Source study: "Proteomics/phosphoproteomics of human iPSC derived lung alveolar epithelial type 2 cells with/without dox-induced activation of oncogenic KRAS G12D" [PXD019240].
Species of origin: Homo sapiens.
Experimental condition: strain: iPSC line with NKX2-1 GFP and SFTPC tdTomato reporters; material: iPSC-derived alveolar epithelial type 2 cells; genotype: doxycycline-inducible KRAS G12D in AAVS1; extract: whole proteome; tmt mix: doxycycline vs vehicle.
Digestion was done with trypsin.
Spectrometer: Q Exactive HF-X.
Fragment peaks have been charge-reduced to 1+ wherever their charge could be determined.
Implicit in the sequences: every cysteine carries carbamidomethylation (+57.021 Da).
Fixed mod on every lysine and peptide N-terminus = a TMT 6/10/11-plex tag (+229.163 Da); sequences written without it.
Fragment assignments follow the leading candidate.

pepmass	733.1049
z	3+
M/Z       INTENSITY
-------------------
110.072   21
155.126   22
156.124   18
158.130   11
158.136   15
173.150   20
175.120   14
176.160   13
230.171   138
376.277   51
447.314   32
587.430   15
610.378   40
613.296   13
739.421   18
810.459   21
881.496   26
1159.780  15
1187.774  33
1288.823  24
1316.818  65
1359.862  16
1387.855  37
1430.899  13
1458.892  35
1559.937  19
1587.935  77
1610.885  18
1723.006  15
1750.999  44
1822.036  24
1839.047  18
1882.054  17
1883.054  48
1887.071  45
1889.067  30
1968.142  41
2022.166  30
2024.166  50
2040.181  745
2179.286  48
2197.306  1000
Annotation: 376.277: y1; 447.314: y2; 610.378: y3; 739.421: y4; 810.459: y5; 881.496: y6; 1610.885: y10; 587.430: b1; 1187.774: b4; 1316.818: b5; 1387.855: b6; 1458.892: b7; 1587.935: b8; 1750.999: b9; 1822.036: b10; 1159.780: a4; 1288.823: a5; 1359.862: a6; 1430.899: a7; 1559.937: a8; 1723.006: a9; 2197.306: parent; 230.171: whole tag
Top candidate: KNKEEAAEYAK (0.99)
PTMs: only the fixed ones
Formula: C87[13C]16H169N19[15N]4O28
Calculated monoisotopic mass: 2196.2926 Da
Precursor error: +0.1 ppm
Matched intensity: 59%
Cleavages seen: 8 of 10
Source protein: Small ribosomal subunit protein eS6 (RPS6, P62753)
Residues: 201-211
Taxon: Homo sapiens
Measured neutral mass: 2196.293 Da
Residues the ladder does not order: N2-E4